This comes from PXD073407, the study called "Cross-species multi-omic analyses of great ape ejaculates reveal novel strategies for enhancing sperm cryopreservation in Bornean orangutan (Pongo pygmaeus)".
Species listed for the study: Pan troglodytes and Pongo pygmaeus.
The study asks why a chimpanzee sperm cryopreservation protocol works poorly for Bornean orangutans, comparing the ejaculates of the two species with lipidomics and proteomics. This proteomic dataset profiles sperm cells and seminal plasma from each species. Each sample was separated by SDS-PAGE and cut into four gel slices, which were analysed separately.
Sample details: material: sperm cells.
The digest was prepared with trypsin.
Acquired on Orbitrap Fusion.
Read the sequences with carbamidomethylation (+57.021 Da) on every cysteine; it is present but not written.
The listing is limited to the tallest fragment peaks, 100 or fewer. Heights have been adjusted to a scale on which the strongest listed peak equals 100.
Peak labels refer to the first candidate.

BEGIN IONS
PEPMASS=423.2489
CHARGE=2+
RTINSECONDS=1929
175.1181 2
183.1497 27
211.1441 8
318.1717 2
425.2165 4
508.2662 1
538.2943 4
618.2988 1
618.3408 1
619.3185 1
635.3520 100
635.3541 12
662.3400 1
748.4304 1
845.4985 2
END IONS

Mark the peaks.
y1 +R	175.1181
y3 +SY	425.2165
y4 +L	538.2943
y5 +P	635.3520
y6 +L	748.4304
b2 +PL	211.1441
a2	183.1497

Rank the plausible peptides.
PLPLSYR
Reliability: firm

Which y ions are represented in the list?
y1, y3, y4, y5 and y6.